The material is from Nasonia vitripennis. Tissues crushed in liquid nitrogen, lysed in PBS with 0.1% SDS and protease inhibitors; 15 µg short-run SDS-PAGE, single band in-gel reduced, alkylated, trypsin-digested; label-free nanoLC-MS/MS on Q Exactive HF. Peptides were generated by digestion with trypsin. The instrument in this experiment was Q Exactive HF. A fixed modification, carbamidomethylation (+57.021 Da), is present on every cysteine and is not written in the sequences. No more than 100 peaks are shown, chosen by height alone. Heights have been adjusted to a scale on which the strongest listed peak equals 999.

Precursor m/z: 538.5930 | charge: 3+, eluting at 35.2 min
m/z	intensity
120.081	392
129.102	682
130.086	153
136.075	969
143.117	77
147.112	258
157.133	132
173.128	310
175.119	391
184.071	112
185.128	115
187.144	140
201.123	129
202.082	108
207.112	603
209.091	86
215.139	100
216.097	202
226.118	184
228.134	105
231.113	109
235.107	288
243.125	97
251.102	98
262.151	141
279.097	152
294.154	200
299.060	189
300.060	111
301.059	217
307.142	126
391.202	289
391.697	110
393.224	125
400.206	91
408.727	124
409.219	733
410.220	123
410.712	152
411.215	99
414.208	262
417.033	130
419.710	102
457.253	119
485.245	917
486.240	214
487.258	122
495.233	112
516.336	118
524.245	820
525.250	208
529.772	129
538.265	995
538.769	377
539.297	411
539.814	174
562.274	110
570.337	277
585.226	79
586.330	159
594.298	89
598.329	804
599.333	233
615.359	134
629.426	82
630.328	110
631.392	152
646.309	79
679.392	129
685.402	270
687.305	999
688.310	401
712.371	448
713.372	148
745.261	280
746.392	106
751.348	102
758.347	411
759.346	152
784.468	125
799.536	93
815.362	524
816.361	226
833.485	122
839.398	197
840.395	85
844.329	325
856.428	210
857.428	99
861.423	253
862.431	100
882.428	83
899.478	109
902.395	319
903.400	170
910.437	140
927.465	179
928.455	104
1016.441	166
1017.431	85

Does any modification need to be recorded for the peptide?
No, none.

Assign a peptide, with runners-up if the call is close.
RQEAINSGAYDFSR
Confidence: firm

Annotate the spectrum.
imm F 120.08, imm Y 136.08, int AI-28 157.13, y1 175.12, int NS-18 184.07, int AI 185.13, int NS 202.08, int AY-28 207.11, int SGA 216.10, int IN 228.13, int AY 235.11, b4(2+) 243.13, int YD-28 251.10, y2 262.15, int YD 279.10, y3-18 391.20, b7-17(2+) 391.70, b7(2+) 400.21, y3 409.22, y3 iso1 410.22, b3 414.21, b8-18(2+) 419.71, a4 457.25, b4 485.25, y4 524.25, y4 iso1 525.25, a5 570.34, b5 598.33, b5 iso1 599.33, y5 687.31, y5 iso1 688.31, b6 712.37, b6 iso1 713.37, y6 758.35, y6 iso1 759.35, y7 815.36, y7 iso1 816.36, b8-17 839.40, b8-17 iso1 840.40, b8 856.43, b8 iso1 857.43, y8 902.40, y8 iso1 903.40, b9-17 910.44, b9 927.47, y9 1016.44